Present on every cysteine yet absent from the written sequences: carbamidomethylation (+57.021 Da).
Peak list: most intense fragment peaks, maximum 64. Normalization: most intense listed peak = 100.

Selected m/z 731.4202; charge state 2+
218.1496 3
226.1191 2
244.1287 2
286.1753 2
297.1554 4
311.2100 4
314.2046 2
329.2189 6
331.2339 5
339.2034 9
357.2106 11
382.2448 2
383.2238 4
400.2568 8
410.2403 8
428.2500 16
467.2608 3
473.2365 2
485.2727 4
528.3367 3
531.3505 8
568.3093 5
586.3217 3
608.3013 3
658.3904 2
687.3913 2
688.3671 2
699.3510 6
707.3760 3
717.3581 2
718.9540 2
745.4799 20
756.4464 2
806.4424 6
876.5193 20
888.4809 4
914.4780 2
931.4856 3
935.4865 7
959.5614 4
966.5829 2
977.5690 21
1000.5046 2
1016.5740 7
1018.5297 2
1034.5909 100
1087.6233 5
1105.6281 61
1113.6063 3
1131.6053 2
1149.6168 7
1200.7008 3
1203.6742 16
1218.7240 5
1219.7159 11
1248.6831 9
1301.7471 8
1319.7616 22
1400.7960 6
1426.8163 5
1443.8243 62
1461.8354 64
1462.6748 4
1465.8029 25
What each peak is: 218.1496 is y2 +AK; 331.2339 is y3 +I; 531.3505 is y5 +SL; 745.4799 is y6 +K(+86.04); 876.5193 is y7 +M; 977.5690 is y8 +T; 1034.5909 is y9 +G; 1105.6281 is y10 +A; 1218.7240 is y11 +L; 1319.7616 is y12 +T; 244.1287 is b3 +AAT; 357.2106 is b4 +L; 428.2500 is b5 +A; 485.2727 is b6 +G; 586.3217 is b7 +T; 717.3581 is b8 +M; 931.4856 is b9 +K(+86.04); 1018.5297 is b10 +S; 1131.6053 is b11 +L; 314.2046 is y3-NH3; 959.5614 is y8-H2O; 1016.5740 is y9-H2O; 1087.6233 is y10-H2O; 1200.7008 is y11-H2O; 1301.7471 is y12-H2O; 687.3913 is y13-NH3^2; 226.1191 is b3-H2O; 339.2034 is b4-H2O; 410.2403 is b5-H2O; 467.2608 is b6-H2O; 568.3093 is b7-H2O; 699.3510 is b8-H2O; 1000.5046 is b10-H2O; 1113.6063 is b11-H2O; 329.2189 is a4; 400.2568 is a5; 1461.8354 is p; 286.1753 is ATL internal; 528.3367 is K(+86.04)SLI internal
Proposed peptide: AATLAGTMK(+86.04)SLIAK (confidence 90%)
Modified residues: hydroxyisobutyrylation on K9 | Calculated mass: 1460.8273 Da | Precursor mass error: -1.0 ppm | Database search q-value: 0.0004 | Stretches of unproven order: A13-K14

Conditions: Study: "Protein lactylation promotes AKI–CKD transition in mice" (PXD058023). The sample was obtained from Mus musculus. Experimental condition: material: kidney. The peptides result from digestion with trypsin. The instrument in this experiment was timsTOF Pro. Processing: isotope clusters collapsed and converted to charge 1; other peaks left as measured.